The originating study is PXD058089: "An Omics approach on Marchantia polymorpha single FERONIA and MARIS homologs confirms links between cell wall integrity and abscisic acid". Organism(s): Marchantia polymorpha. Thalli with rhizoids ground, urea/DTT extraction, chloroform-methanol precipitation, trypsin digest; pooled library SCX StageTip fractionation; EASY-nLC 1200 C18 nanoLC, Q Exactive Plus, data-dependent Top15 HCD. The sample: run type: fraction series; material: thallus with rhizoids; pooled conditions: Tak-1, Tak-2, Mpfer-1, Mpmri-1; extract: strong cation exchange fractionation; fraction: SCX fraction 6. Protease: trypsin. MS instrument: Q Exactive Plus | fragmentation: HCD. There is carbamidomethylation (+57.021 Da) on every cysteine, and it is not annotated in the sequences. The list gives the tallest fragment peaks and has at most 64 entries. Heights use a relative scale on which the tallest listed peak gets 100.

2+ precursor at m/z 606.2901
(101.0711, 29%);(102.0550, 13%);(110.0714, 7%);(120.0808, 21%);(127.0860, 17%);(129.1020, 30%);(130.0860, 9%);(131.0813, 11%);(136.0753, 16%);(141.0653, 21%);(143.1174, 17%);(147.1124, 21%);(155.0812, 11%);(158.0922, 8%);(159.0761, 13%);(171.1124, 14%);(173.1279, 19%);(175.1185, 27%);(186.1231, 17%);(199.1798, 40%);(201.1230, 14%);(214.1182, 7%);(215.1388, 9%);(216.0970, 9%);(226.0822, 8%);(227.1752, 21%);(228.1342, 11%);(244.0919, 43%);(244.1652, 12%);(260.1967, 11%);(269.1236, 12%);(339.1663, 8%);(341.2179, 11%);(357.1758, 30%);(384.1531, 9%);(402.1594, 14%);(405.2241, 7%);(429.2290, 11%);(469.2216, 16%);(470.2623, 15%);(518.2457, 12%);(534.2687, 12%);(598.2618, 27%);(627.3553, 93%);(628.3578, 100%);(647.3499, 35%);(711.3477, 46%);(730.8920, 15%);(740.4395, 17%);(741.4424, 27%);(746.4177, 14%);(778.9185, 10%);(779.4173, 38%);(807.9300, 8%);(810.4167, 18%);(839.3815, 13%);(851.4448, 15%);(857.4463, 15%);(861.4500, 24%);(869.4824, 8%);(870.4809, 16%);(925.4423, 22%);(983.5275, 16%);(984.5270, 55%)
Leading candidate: GTQDVLEFM(ox)R, 0.99
PTMs: oxidation on M9
Elemental formula: C51H82N14O18S
Calculated monoisotopic mass: 1210.5652 Da
Backbone bonds with an ion: 7 of 9
Protein match: Uncharacterized protein (AXG93_1335s1320, A0A176W693)
Organism: Marchantia polymorpha
Measured neutral mass: 1210.566 Da
Order not shown by the fragments: G1-T2, F8-M9
Peak labels: 711.3477 y5 | 647.3499 y5-CH4SO | 101.0711 Q immonium | 175.1185 y1 | 598.2618 y4 | 861.4500 y7-CH4SO | 925.4423 y7 | 120.0808 F immonium | 141.0653 b2-H2O | 810.4167 y6 | 469.2216 y3 | 746.4177 y6-CH4SO | 402.1594 b4 | 102.0550 E immonium | 159.0761 b2 | 534.2687 y4-CH4SO | 269.1236 b3-H2O | 518.2457 y8-H2O^2 | 131.0813 a2 | 384.1531 b4-H2O | 158.0922 y1-NH3 | 405.2241 y3-CH4SO